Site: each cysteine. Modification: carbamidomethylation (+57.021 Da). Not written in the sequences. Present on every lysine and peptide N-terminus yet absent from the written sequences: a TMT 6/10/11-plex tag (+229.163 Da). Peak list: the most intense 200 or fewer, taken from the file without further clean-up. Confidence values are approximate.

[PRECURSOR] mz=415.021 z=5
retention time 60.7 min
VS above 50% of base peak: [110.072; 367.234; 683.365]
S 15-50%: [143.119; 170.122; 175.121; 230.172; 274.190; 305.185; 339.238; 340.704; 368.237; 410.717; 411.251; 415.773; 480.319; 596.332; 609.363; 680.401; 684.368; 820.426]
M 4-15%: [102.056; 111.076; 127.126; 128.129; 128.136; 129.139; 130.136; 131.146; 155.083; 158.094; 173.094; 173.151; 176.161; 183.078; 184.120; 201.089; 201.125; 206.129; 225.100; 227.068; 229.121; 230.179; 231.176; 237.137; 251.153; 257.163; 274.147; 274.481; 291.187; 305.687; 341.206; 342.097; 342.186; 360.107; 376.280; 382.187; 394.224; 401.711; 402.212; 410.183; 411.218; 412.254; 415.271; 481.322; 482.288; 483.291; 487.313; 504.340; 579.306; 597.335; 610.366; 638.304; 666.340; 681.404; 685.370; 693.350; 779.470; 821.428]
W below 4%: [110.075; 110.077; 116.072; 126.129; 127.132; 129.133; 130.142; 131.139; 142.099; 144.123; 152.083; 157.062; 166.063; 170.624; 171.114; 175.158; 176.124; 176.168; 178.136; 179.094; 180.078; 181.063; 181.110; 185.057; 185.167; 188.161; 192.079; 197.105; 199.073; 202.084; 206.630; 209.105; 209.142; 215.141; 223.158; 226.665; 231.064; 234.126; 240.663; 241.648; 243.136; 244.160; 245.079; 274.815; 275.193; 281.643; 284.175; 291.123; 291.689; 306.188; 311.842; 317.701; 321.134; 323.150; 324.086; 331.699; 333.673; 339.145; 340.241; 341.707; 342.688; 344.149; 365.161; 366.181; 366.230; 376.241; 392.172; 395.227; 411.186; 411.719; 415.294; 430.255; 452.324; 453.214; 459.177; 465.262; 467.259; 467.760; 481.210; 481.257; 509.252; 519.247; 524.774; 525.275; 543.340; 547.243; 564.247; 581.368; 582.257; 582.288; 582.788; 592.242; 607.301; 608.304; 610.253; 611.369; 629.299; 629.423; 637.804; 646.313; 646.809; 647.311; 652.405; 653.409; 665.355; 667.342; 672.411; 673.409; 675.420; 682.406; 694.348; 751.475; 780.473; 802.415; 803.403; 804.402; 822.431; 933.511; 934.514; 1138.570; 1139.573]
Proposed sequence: HIEAVEDDLHSNAHVR, firm, 99%
Modified residues: only the fixed ones | Molecular formula: C85[13C]4H140N27[15N]O29 | Explained intensity: 83% | Protein match: GntR domain protein (Dhaf_4413, B8FVL6) | Location: 220-235
Annotation:
175.12	y1 +R
274.19	y2 +V
411.25	y3 +H
206.13	y3^2
482.29	y4 +A
241.65	y4^2
596.33	y5 +N
683.37	y6 +S
342.19	y6^2
820.43	y7 +H
410.72	y7^2
274.15	y7^3
933.51	y8 +L
467.26	y8^2
311.84	y8^3
524.77	y9^2 +D
582.29	y10^2 +D
646.81	y11^2 +E
367.23	b1 +H
184.12	b1^2
480.32	b2 +I
240.66	b2^2
609.36	b3 +E
305.19	b3^2
680.40	b4 +A
340.70	b4^2
779.47	b5 +V
1138.57	b8 +EDD
158.09	y1-NH3
257.16	y2-NH3
394.22	y3-NH3
465.26	y4-NH3
579.31	y5-NH3
665.36	y6-H2O
666.34	y6-NH3
333.67	y6-NH3^2
802.42	y7-H2O
803.40	y7-NH3
401.71	y7-H2O^2
637.80	y11-H2O^2
331.70	b4-H2O^2
339.24	a1
452.32	a2
581.37	a3
652.41	a4
751.48	a5
143.12	int(AV-CO)
171.11	int(AV)
173.09	int(EA-CO)
181.11	int(AH-CO)
183.08	int(EA-H2O)
197.11	int(HS-CO)
201.09	int(EA)
201.13	int(VE-CO)
202.08	int(SN)
209.11	int(AH)
209.14	int(HV-CO)
215.14	int(IE-CO)
223.16	int(LH-CO)
225.10	int(HS)
227.07	int(ED-H2O)
229.12	int(VE)
231.06	int(DD)
237.14	int(HV)
243.14	int(IE)
245.08	int(ED)
251.15	int(LH)
321.13	int(HSN-H2O)
323.15	int(NAH)
339.15	int(HSN)
342.10	int(EDD-H2O)
344.15	int(VED)
360.11	int(EDD)
366.18	int(DLH)
410.18	int(HSNA)
453.21	int(DLHS)
459.18	int(VEDD)
481.21	int(DDLH)
102.06	immonium E
110.07	immonium H
230.17	cleaved tag
126.13	reporter ion
127.13	reporter ion
127.13	reporter ion
128.13	reporter ion
128.14	reporter ion
129.13	reporter ion
129.14	reporter ion
130.14	reporter ion
130.14	reporter ion
131.14	reporter ion
131.15	reporter ion
111.08	immonium H 13C
144.12	int(AV-CO) 13C
176.12	y1 13C
206.63	y3^2 13C
231.18	cleaved tag 13C
274.48	y7^3 13C
274.82	y7^3 13C2
275.19	y2 13C
305.69	b3^2 13C
306.19	b3^2 13C2
340.24	a1 13C
341.21	b4^2 13C
341.71	b4^2 13C2
342.69	y6^2 13C
368.24	b1 13C
395.23	y3-NH3 13C
402.21	y7-H2O^2 13C
411.19	int(HSNA) 13C
411.22	y7^2 13C
411.72	y7^2 13C2
412.25	y3 13C
467.76	y8^2 13C
481.32	b2 13C
483.29	y4 13C
525.28	y9^2 13C
597.34	y5 13C
610.37	b3 13C
611.37	b3 13C2
638.30	y11-H2O^2 13C
647.31	y11^2 13C
653.41	a4 13C
667.34	y6-NH3 13C
681.40	b4 13C
682.41	b4 13C2
684.37	y6 13C
685.37	y6 13C2
780.47	b5 13C
804.40	y7-NH3 13C
821.43	y7 13C
822.43	y7 13C2
934.51	y8 13C
1139.57	b8 13C

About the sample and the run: Organism: Desulfitobacterium hafniense DCB-2. Sample details: strain: DCB-2; material: cells; extract: OFF-Gel peptide fraction; fraction: 05. Proteolytic enzyme: trypsin. The instrument was Orbitrap Fusion Lumos, and the fragmentation method was HCD.